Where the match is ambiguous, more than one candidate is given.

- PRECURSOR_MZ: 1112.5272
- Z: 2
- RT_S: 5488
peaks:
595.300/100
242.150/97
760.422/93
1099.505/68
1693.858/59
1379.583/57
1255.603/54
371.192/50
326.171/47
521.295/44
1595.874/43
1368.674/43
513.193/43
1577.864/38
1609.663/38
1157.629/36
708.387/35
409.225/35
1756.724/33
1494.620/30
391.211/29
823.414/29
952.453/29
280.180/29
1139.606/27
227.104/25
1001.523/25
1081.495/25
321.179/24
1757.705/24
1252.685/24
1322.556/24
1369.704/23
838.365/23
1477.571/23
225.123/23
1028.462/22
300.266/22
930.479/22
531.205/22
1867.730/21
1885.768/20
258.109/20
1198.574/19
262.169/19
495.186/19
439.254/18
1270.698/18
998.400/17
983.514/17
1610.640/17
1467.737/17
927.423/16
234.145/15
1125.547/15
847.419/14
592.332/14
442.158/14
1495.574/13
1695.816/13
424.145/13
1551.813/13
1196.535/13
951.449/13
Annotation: 227.104 (PE internal), 234.145 (y2), 258.109 (b3), 321.179 (y3), 326.171 (PEV internal), 439.254 (PEVL internal), 513.193 (b6-H2O), 521.295 (y5), 531.205 (b6), 592.332 (y6), 760.422 (y8), 838.365 (b9-H2O), 847.419 (y17(2+)), 927.423 (y9), 930.479 (y10-H3PO4), 951.449 (b10-H2O), 1001.523 (y11-H3PO4), 1028.462 (y10), 1081.495 (y11-H2O), 1099.505 (y11), 1125.547 (b12), 1157.629 (y13-H3PO4), 1198.574 (y12), 1255.603 (y13), 1270.698 (y14-H3PO4), 1368.674 (y14), 1467.737 (y15), 1595.874 (y17-H3PO4), 1693.858 (y17)
Ranked matches:
1. AEGDGTPEVLGVATS(ph)PAASLSSK [almost certain]
Explained intensity: 47% | Bond coverage: 14 of 22 | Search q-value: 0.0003 | Source protein: Homeobox protein SIX6 (SIX6, O95475) | Protein positions: 207-229 | Residues whose order the peaks leave open: A1-G3, D4-T6, P7-E8, P16-A17, S19-L20, S22-K23

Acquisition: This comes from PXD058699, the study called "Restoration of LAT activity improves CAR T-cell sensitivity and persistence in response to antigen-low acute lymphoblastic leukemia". The origin of the sample is Homo sapiens. The protease used was trypsin. Peptides were fragmented with HCD and the spectra were recorded on Q Exactive HF-X.